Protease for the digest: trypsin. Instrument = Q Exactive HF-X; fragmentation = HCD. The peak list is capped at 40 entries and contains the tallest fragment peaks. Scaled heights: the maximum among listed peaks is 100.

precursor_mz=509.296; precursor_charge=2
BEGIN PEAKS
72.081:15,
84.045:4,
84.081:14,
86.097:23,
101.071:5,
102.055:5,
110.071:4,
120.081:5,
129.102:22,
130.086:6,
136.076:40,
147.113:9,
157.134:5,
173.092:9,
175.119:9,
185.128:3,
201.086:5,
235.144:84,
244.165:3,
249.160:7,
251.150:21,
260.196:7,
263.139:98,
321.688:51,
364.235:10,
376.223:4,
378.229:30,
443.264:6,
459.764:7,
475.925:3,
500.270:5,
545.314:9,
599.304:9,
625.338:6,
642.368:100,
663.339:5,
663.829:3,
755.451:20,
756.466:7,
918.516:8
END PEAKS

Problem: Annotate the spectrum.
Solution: 175.119 -> y1; 545.314 -> y4; 642.368 -> y5; 321.688 -> y5^2; 755.451 -> y6; 378.229 -> y6^2; 918.516 -> y7; 459.764 -> y7^2; 263.139 -> b2; 376.223 -> b3; 625.338 -> y5-NH3; 235.144 -> a2; 72.081 -> Imm-V; 84.045 -> Imm-Q-NH3; 84.081 -> Imm-K-NH3; 86.097 -> Imm-L/I; 101.071 -> Imm-Q; 136.076 -> Imm-Y

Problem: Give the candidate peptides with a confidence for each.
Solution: VYLPNKQR
Assignment confidence: very strong, 99%
Alternative assignments: none in contention

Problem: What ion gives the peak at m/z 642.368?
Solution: m/z 642.368 is y5: the last 5 residues (PNKQR), charge 1+.

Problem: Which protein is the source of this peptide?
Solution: Serine/threonine-protein kinase A-Raf (Araf, P04627), residues 23 to 30.